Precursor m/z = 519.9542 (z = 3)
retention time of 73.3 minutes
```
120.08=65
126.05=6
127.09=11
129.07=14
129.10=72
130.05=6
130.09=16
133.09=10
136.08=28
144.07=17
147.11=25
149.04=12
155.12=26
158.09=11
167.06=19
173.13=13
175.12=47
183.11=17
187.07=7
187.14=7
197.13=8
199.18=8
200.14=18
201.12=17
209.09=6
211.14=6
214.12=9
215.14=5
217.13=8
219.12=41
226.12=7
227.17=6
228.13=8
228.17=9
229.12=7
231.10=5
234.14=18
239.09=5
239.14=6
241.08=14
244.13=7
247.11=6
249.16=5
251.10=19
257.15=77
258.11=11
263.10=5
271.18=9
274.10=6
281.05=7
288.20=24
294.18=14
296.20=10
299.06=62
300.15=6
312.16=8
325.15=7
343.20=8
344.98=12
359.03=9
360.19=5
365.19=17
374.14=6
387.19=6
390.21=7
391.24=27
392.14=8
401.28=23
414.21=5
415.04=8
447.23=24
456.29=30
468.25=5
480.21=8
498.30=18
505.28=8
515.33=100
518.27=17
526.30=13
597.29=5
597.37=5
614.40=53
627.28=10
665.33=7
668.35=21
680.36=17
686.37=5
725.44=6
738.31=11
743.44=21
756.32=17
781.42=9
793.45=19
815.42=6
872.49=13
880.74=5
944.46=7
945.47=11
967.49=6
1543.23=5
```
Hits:
1. VKDLTEEEVNLLR | 0.98
Modified residues: none
Calculated mass: 1556.8410 Da
Matched intensity: 24%
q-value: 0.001
Precursor neutral mass: 1556.841 Da
Order taken from the database: V1-K2, L4-E6
Labelled peaks:
* 175.12 = y1
* 288.20 = y2
* 401.28 = y3
* 515.33 = y4
* 614.40 = y5
* 743.44 = y6
* 872.49 = y7
* 228.17 = b2
* 343.20 = b3
* 686.37 = b6
* 815.42 = b7
* 944.46 = b8
* 158.09 = y1-NH3
* 271.18 = y2-NH3
* 498.30 = y4-NH3
* 597.37 = y5-NH3
* 725.44 = y6-H2O
* 211.14 = b2-NH3

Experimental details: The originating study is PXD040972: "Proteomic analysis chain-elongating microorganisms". Conditions of this sample: organism: Clostridium kluyveri-dominated enrichment culture; material: cell pellet; medium: mineral medium. The protease used was trypsin. Acquisition: HCD on Q Exactive.